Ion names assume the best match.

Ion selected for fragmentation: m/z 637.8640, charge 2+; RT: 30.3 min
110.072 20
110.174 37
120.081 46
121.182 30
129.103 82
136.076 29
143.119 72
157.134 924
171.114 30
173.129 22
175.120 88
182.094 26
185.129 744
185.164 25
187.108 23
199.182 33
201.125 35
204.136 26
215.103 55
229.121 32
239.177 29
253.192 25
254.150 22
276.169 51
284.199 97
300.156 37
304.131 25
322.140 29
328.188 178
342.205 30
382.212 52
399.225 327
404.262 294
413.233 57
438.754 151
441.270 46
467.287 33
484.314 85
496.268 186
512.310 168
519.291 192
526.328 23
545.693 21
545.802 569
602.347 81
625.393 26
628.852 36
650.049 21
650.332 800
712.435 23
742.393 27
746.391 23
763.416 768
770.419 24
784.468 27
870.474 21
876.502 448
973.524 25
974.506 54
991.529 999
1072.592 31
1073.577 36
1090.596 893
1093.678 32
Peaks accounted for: 157.134: a2, 175.120: y1, 185.129: b2, 187.108: int VD-CO, 201.125: int DL-CO, 215.103: int VD, 229.121: int DL, 276.169: y2, 284.199: b3, 328.188: int IVD, 342.205: int DLI, 382.212: y6^2+, 399.225: b4, 404.262: y3, 438.754: y7^2+, 441.270: int IVDL, 484.314: a5, 496.268: y8^2+, 512.310: b5, 519.291: y4, 545.802: y9^2+, 602.347: y10^2+, 625.393: b6, 628.852: parent-H2O^2+, 650.332: y5, 746.391: y6-NH3, 763.416: y6, 876.502: y7, 973.524: y8-H2O, 974.506: y8-NH3, 991.529: y8, 1072.592: y9-H2O, 1073.577: y9-NH3, 1090.596: y9
First choice: AIVDLIMDKTR (almost certain, 99%)
PTMs: none | Formula: C55H99N15O17S | Error: +5.5 ppm | Intensity explained: 90% | Cleavages seen: 10 of 10 | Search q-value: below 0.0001 | Precursor neutral mass: 1273.713 Da

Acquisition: Species listed for the study: Nitratidesulfovibrio vulgaris str. Hildenborough and Methanococcus maripaludis S2. Conditions of this sample: material: whole cells; medium: CCMA medium, anaerobic, 37 °C; time: stationary phase. The enzyme used for digestion was trypsin. Data were collected with HCD fragmentation on Orbitrap Exploris 480.